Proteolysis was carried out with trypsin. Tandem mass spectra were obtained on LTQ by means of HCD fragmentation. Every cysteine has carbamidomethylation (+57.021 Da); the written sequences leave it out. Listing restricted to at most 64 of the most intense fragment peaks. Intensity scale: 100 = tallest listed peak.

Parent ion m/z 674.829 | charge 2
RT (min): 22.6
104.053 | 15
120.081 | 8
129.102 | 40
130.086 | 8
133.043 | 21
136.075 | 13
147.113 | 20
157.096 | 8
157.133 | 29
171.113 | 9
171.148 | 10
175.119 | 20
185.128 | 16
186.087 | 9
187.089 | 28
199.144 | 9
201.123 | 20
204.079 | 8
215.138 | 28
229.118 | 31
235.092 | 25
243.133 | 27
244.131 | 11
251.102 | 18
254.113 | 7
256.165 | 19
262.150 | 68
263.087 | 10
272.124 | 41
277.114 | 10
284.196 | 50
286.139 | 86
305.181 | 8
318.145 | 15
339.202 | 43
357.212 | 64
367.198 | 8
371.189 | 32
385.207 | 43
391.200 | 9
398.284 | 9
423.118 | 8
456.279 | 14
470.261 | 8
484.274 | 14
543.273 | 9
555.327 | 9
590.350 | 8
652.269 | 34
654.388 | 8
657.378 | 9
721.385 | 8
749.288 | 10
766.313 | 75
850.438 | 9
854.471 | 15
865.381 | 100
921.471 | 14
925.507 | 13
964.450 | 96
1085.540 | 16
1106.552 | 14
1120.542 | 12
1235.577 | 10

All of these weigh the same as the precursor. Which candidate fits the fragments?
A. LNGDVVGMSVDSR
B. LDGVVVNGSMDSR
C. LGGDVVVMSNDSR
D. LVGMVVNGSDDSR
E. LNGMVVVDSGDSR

The answer is B, LDGVVVNGSMDSR.

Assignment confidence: secure, 99%
Matched peaks: imm M (104.053), int GV-CO (129.102), int GV (157.096), int VV-CO (171.148), y1 (175.119), int VV (199.144), a2 (201.123), b2 (229.118), int GVV (256.165), y2 (262.150), int DGV (272.124), b3 (286.139), a4 (357.212), b4-H2O (367.198), int DGVV (371.189), b4 (385.207), a5 (456.279), b5 (484.274), y6 (652.269), y7-NH3 (749.288), y7 (766.313), y8 (865.381), y9 (964.450), y11 (1120.542)
Apparently also in the isolation window: MMCAAEVHLGTK (2+, m/z 674.31): y1 (147.113), b2 (263.087), y3 (305.181), b3 (423.118), y5 (555.327), y6 (654.388), y8 (854.471), y9 (925.507), y10 (1085.540)